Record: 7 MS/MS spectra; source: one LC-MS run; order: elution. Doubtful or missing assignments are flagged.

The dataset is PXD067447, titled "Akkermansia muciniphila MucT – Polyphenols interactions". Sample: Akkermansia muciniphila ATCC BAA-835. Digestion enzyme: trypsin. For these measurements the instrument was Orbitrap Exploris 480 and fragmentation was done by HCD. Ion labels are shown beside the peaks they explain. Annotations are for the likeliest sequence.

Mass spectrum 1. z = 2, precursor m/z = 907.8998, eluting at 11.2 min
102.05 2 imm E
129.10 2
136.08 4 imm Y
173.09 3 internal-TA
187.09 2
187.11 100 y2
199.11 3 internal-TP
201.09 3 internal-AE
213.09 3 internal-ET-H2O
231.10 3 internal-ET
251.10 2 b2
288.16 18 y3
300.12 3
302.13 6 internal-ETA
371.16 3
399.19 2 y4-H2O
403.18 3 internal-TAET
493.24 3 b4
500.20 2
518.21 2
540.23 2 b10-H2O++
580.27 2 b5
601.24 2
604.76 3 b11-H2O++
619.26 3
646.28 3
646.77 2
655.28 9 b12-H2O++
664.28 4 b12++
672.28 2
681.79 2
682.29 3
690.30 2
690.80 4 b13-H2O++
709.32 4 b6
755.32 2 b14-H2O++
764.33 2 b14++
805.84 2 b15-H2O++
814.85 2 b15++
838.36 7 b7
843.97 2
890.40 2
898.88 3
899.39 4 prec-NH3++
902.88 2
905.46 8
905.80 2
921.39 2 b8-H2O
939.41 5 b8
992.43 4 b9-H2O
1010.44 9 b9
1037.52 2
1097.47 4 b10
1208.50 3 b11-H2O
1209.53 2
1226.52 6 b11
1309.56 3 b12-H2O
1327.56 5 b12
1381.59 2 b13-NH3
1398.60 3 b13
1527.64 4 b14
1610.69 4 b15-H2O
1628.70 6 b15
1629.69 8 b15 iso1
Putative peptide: YSNKSEETASETAETPA, probability 99%
Matched intensity: 83%
Precursor neutral mass: 1813.785 Da
Cleavage: one end was not made by the enzyme

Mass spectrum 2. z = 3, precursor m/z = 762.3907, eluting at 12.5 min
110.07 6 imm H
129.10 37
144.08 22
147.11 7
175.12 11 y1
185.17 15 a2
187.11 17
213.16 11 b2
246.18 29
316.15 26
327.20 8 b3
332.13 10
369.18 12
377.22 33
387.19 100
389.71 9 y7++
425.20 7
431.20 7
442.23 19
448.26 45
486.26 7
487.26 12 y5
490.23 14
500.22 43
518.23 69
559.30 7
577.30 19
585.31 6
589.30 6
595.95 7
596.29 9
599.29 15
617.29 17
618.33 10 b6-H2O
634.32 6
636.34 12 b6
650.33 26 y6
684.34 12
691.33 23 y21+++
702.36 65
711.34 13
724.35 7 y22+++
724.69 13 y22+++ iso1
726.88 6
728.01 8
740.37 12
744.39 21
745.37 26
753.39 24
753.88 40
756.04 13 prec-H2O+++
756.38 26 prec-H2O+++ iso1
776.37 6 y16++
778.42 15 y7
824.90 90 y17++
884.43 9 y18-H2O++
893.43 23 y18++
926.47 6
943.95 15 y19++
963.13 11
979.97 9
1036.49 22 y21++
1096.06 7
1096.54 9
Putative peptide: LVNATHPGESEASGGVKYGASPR via the M+1 peak, probability 90%
Matched intensity: 31%
Precursor neutral mass: 2284.150 Da (M+1 peak)

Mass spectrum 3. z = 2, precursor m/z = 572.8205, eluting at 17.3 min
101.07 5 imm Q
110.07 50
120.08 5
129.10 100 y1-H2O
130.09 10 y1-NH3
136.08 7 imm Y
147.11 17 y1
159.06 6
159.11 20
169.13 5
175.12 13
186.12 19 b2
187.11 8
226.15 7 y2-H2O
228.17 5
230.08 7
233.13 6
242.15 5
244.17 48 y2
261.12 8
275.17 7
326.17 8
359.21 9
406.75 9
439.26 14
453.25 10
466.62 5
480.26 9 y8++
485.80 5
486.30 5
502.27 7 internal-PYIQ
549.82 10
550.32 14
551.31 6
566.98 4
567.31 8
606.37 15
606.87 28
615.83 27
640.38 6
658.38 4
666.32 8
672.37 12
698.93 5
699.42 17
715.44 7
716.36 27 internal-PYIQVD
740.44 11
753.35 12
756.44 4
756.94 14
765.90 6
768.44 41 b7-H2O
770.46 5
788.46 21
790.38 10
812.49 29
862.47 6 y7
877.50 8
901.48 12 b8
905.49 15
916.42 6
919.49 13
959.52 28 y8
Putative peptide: GKPYIQVDPK, probability 60%
Precursor neutral mass: 1143.626 Da

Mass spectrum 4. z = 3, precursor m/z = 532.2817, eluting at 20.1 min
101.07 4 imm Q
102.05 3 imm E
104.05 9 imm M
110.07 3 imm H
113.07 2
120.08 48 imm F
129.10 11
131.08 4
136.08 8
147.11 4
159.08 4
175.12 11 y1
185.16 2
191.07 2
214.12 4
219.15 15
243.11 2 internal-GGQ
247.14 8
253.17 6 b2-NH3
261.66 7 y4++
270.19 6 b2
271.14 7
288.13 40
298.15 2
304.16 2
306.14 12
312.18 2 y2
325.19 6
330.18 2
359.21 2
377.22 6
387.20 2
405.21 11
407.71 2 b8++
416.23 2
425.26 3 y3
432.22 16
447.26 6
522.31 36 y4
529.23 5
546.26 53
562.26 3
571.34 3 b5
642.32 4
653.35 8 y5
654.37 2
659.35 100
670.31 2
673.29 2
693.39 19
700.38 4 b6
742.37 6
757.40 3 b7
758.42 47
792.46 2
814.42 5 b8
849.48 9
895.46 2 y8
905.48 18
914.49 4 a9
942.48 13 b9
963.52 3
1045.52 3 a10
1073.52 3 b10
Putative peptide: IRPGFEGGQMPLHR, probability 99%
Matched intensity: 29%
Precursor neutral mass: 1593.823 Da
Cleavage: one end was not made by the enzyme

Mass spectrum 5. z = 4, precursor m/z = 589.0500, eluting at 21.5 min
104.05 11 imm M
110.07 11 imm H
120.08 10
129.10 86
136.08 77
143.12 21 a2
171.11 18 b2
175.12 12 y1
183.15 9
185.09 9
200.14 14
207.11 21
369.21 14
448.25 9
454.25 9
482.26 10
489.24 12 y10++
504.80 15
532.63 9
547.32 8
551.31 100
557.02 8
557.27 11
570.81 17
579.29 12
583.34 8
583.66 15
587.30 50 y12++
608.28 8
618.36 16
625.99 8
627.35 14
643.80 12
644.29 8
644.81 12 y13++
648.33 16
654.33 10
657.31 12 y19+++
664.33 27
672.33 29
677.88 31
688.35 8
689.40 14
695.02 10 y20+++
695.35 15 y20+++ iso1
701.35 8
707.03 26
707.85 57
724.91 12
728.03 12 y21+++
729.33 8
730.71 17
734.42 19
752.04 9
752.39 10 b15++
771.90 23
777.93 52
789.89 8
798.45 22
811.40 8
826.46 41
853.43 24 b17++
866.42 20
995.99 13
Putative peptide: VAVISHDDKVDPVGACVGMRGAR via the M+1 peak, probability 85%
Matched intensity: 18%
Precursor neutral mass: 2352.171 Da (M+1 peak)

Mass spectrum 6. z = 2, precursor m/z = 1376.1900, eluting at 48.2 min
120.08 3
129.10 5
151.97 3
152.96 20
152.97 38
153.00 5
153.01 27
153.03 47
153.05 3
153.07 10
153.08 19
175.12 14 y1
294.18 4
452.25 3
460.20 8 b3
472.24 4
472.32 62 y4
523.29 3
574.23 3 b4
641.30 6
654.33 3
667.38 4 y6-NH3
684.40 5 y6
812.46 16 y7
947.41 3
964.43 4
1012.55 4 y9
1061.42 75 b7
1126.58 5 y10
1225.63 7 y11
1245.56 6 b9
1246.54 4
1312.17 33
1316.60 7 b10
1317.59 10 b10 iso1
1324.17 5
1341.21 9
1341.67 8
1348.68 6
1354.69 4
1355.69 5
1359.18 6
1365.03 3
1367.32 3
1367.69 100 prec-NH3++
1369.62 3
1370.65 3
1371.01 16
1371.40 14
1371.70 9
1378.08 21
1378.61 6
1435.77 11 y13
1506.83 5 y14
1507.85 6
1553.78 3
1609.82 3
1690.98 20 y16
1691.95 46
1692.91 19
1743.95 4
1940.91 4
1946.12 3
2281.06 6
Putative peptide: EC[+71.0371]RNWWDALAPIVNAEQPDLIAR, probability 70%
Precursor neutral mass: 2750.365 Da

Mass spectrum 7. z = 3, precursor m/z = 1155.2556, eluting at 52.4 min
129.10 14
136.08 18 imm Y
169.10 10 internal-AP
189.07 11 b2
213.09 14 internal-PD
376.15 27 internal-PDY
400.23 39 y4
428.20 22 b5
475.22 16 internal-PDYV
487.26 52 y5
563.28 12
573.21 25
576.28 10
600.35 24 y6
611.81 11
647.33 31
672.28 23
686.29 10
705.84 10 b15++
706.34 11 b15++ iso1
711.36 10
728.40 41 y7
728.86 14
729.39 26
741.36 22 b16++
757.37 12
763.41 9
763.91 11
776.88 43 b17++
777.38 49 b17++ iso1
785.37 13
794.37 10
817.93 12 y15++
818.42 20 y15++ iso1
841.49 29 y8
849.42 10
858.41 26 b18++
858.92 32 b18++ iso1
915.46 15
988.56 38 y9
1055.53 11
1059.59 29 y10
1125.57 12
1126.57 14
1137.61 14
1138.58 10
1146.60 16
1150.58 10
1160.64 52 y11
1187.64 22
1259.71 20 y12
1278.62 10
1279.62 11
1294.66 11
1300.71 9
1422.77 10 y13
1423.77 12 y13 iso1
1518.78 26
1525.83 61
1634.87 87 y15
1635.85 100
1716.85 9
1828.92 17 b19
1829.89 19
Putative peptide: MGAPAPGEATRGSNLAAYLPDYVTAFIQISPAGR via the M+1 peak, probability 99%
Matched intensity: 56%
Precursor neutral mass: 3462.745 Da (M+1 peak)